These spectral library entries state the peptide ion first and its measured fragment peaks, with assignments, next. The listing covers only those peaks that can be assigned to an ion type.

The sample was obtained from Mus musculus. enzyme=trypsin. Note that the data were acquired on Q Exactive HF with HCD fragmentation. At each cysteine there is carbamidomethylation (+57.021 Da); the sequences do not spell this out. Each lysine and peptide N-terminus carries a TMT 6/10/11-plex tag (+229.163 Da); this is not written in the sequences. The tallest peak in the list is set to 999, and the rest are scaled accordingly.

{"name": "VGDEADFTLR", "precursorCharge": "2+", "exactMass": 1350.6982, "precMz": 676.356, "mass": [120.081, 158.092, 159.076, 175.119, 187.071, 187.144, 215.139, 217.082, 221.129, 230.170, 231.113, 245.077, 249.124, 271.176, 288.203, 298.103, 301.243, 302.098, 316.114, 329.238, 372.224, 373.135, 386.260, 389.250, 501.287, 518.309, 519.293, 536.319, 602.334, 630.329, 634.320, 701.366, 722.383, 816.394, 851.425, 935.464, 963.461, 1023.474, 1036.517, 1046.499, 1064.507], "I": [383, 226, 33, 712, 93, 148, 32, 25, 21, 999, 34, 34, 30, 169, 111, 22, 226, 33, 57, 162, 32, 21, 56, 21, 288, 23, 31, 532, 51, 203, 20, 81, 80, 595, 208, 30, 82, 102, 17, 30, 53], "label": ["immonium F", "y1-NH3", "int. AD-CO", "y1", "int. AD", "int. TL-CO", "int. TL", "int. DE-CO", "int. FT-CO", "intact tag", "int. FT-H2O", "int. DE", "int. FT", "y2-NH3", "y2", "int. DEA-H2O", "a1", "int. GDE", "int. DEA", "b1", "y3-NH3", "int. GDEA", "b2", "y3", "b3", "y4-H2O", "y4-NH3", "y4", "a4", "b4", "y5-NH3", "b5", "y6", "b6", "y7", "a7", "b7", "y9", "a8", "b8-H2O", "b8"]}
Assignment confidence: 99%

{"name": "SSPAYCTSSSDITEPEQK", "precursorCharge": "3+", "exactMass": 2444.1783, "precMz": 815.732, "mass": [133.043, 136.076, 157.061, 175.071, 199.108, 201.123, 209.092, 227.103, 229.118, 230.170, 240.098, 258.108, 262.085, 272.087, 290.098, 317.201, 324.101, 355.161, 365.718, 376.239, 376.275, 377.130, 404.233, 487.308, 504.334, 544.330, 572.324, 615.367, 633.376, 707.393, 730.430, 735.388, 841.461, 859.474, 867.425, 895.420, 960.519, 968.472, 978.454, 996.464, 1083.497, 1372.586], "I": [204, 520, 95, 106, 102, 107, 24, 106, 29, 614, 79, 38, 36, 97, 38, 78, 32, 42, 91, 39, 401, 34, 298, 96, 379, 134, 888, 87, 177, 264, 999, 714, 45, 104, 32, 223, 170, 31, 30, 117, 98, 124], "label": ["immonium C(cam)", "immonium Y", "int. SS-H2O", "int. SS", "int. EP-CO", "int. DI-CO", "int. EP-H2O", "int. EP", "int. DI", "intact tag", "int. EQ-H2O", "int. EQ", "int. CT", "int. SSD-H2O", "int. SSD", "b1", "int. YC", "int. PEQ", "y4^2", "a2", "y1", "int. SSSD", "b2", "y2-NH3", "y2", "a4", "b4", "y3-H2O", "y3", "a5", "y4", "b5", "y5-H2O", "y5", "a6", "b6", "y6", "a7", "b7-H2O", "b7", "b8", "b11"]}
Assignment confidence: 99%

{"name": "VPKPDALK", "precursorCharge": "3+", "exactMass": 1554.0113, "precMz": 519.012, "mass": [230.170, 284.124, 301.243, 329.238, 376.275, 392.278, 397.208, 489.359, 498.318, 533.837, 560.397, 565.371, 613.897, 667.398, 675.423, 738.432, 772.477, 851.519], "I": [999, 31, 279, 242, 173, 29, 15, 50, 81, 12, 219, 17, 147, 112, 34, 31, 299, 16], "label": ["intact tag", "int. PDA", "a1", "b1", "y1", "b3^2", "int. PDAL", "y2", "b5^2", "b6^2", "y3", "y6^2", "y7^2", "int. PKPD", "y4", "int. PKPDA", "y5", "int. PKPDAL"]}
Assignment confidence: 99%

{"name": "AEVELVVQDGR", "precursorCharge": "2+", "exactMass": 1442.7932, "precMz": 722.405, "mass": [158.092, 175.119, 215.114, 230.170, 232.141, 273.212, 301.207, 347.168, 402.255, 430.251, 501.322, 529.320, 658.360, 771.444, 870.512, 969.581], "I": [51, 162, 87, 666, 999, 50, 83, 45, 55, 168, 38, 74, 262, 265, 151, 55], "label": ["y1-NH3", "y1", "y2-NH3", "intact tag", "y2", "a1", "b1", "y3", "a2", "b2", "a3", "b3", "b4", "b5", "b6", "b7"]}
Assignment confidence: 99%

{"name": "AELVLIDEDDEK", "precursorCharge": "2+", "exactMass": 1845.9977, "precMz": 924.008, "mass": [215.139, 230.170, 243.134, 273.212, 301.207, 376.275, 402.255, 430.249, 505.319, 515.339, 543.334, 614.408, 620.346, 642.402, 735.372, 755.486, 864.415, 868.571, 979.441, 983.597, 1092.522, 1205.608, 1227.666, 1342.699], "I": [26, 999, 22, 176, 239, 250, 172, 749, 346, 188, 660, 150, 266, 647, 44, 274, 126, 41, 100, 82, 88, 86, 26, 26], "label": ["int. EL-CO", "intact tag", "int. EL", "a1", "b1", "y1", "a2", "b2", "y2", "a3", "b3", "a4", "y3", "b4", "y4", "b5", "y5", "b6", "y6", "b7", "y7", "y8", "b9", "b10"]}
Assignment confidence: 99%